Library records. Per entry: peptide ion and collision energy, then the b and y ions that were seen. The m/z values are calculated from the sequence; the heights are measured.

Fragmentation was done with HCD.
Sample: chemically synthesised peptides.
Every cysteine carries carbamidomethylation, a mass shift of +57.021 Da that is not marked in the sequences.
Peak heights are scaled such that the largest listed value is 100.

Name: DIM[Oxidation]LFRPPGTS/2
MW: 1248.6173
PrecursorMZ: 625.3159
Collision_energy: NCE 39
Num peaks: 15
104.052 1 imm. M
106.050 8 y1
207.098 8 y2
229.118 44 b2
361.172 18 y4
376.154 54 b3
396.707 1 b6++
458.225 100 y5
489.238 3 b4
614.326 43 y6
761.394 94 y7
792.407 5 b6
874.478 77 y8
986.513 1 b8
1021.514 10 y9

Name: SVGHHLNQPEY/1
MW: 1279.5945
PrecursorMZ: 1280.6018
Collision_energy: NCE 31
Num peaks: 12
381.188 25 b4
408.177 12 y3
518.247 76 b5
536.235 2 y4
631.331 54 b6
745.374 47 b7
873.433 100 b8
900.421 33 y7
970.485 5 b9
1037.480 6 y8
1094.501 8 y9
1099.528 12 b10

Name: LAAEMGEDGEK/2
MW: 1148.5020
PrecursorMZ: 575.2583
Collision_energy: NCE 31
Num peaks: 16
147.113 3 y1
185.128 65 b2
256.166 17 b3
276.155 1 y2
333.177 20 y3
383.158 3 y7++
385.208 7 b4
447.679 1 y8++
448.204 15 y4
483.198 1 y9++
577.246 5 y5
634.268 51 y6
765.308 65 y7
894.351 35 y8
965.388 100 y9
1036.425 38 y10

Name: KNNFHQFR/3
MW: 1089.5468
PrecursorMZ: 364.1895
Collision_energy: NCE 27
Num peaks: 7
175.119 92 y1
294.156 18 y4++
322.187 59 y2
450.246 100 y3
481.733 35 y7++
587.305 47 y4
734.373 35 y5